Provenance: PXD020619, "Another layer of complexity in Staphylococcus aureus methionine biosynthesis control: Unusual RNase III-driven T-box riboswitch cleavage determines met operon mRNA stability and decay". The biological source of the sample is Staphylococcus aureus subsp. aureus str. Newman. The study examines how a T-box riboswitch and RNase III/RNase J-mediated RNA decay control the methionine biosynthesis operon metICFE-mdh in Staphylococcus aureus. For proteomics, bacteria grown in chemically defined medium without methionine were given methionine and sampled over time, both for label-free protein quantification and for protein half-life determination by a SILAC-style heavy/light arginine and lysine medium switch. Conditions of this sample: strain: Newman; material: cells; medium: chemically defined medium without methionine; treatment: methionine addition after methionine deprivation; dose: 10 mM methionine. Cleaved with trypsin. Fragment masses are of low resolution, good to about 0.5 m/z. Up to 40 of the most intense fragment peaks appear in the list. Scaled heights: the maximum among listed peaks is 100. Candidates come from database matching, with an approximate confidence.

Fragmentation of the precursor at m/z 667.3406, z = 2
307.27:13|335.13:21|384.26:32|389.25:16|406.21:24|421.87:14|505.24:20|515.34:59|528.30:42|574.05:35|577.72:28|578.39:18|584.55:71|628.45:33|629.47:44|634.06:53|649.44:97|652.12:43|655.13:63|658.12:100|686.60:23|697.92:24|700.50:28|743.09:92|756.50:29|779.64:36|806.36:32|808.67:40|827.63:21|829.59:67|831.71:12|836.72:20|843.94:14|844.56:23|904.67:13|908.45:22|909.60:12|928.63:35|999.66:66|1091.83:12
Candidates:
- (cam)-NYAVEATPGNLK [moderate, 65%]
Precursor neutral mass: 1332.667 Da
What each peak is:
  307.27 a2
  335.13 b2
  389.25 b3-NH3
  406.21 b3
  505.24 b4
  528.30 y5
  629.47 y6
  658.12 p-H2O++
  700.50 y7
  806.36 b7
  829.59 y8
  928.63 y9
  999.66 y10